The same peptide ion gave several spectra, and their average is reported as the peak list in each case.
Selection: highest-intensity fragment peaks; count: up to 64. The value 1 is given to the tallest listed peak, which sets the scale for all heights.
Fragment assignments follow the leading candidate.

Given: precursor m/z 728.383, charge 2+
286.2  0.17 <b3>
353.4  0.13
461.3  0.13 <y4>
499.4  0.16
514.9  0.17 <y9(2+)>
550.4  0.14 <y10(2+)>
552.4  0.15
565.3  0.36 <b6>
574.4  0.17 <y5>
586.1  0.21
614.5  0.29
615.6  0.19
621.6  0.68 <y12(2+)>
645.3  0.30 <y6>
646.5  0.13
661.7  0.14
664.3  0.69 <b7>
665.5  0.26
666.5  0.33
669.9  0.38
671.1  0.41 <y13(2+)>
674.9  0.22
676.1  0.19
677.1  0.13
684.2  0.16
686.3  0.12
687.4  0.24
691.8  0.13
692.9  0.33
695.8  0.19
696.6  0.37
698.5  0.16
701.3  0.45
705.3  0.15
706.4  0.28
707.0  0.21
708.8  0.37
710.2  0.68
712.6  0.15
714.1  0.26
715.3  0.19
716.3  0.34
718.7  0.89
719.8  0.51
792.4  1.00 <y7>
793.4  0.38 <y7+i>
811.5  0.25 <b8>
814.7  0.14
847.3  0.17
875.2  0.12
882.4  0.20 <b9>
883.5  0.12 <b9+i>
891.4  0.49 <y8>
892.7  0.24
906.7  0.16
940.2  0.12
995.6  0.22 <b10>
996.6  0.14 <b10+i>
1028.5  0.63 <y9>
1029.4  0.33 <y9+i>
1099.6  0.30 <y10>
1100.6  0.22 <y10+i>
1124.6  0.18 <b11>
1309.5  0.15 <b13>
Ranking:
1. DVAAAHVFALENAK: near certain, 99%
Molecular formula: C65H102N18O20 | Monoisotopic mass: 1454.7518 Da | Explained intensity: 44% | Bonds covered: 12 of 13 | From protein: Putative uncharacterized oxidoreductase C513.07 (SPAC513.07, Q9UT59) | Protein positions: 241-254 | Protein's organism: Schizosaccharomyces pombe

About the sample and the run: In terms of species, the sample is from Schizosaccharomyces pombe. For these spectra the fragmentation method was CID. Fragments were measured at unit resolution, so match them within 0.5 m/z.